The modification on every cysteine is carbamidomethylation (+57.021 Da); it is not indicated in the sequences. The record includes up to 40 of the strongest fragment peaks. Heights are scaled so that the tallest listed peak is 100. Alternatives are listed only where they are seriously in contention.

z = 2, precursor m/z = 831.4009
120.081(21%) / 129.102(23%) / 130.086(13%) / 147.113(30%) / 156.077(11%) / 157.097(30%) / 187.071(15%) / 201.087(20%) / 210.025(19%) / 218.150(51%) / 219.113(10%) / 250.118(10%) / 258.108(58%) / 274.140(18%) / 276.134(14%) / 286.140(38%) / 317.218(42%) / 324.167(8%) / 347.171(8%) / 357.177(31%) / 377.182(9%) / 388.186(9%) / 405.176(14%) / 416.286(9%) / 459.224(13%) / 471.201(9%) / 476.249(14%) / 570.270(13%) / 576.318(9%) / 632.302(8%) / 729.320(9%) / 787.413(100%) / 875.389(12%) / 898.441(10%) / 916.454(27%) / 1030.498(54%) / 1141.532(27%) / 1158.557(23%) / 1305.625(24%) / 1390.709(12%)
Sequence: VGEAFQNEPNCVVAK [near certain, 99%]
Modifications: only the fixed ones
Theoretical neutral mass: 1660.7879 Da
Precursor error: -0.4 ppm
Explained intensity: 86%
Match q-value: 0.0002
From protein: protein disulfide-isomerase (PLOB_00040313, A0ABN8PCJ7)
Location: 182-196
Protein's organism: Porites lobata
Precursor neutral mass: 1660.787 Da
Order taken from the database: V1-G2, P9-N10
Fragment annotation: 120.08 -> F immonium, 129.10 -> a2, 130.09 -> y1-NH3, 147.11 -> y1, 157.10 -> b2, 187.07 -> internal-GE, 201.09 -> internal-EA, 218.15 -> y2, 219.11 -> internal-AF, 258.11 -> internal-GEA, 276.13 -> internal-FQ, 286.14 -> b3, 317.22 -> y3, 347.17 -> internal-AFQ, 357.18 -> b4, 405.18 -> internal-GEAF, 416.29 -> y4, 471.20 -> internal-PNCV, 570.27 -> internal-PNCVV, 576.32 -> y5, 632.30 -> b6, 729.32 -> b7-NH3, 787.41 -> y7, 875.39 -> b8, 898.44 -> y8-H2O, 916.45 -> y8, 1030.50 -> y9, 1141.53 -> y10-NH3, 1158.56 -> y10, 1305.63 -> y11

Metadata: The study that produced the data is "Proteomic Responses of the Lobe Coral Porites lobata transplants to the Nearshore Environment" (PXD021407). The biological source of the sample is Porites lobata. Reciprocal transplant experiment with lobe coral colonies from a polluted nearshore site and a less polluted offshore site, testing whether the populations are locally adapted. Fragments of three colonies per population were back- or cross-transplanted for 30 days (4 origin-by-site treatments) and the coral host proteome was compared. Coral host S9 fraction in 6 M urea, centrifuged to remove zooxanthellae; reduced, alkylated, trypsin-digested; nanoLC C18 (5-35% acetonitrile, 90 min) on Q Exactive, top-20 DDA, triplicate injections, QC every 5th injection. Enzyme: trypsin. Peptides were fragmented with HCD and the spectra were recorded on Q Exactive.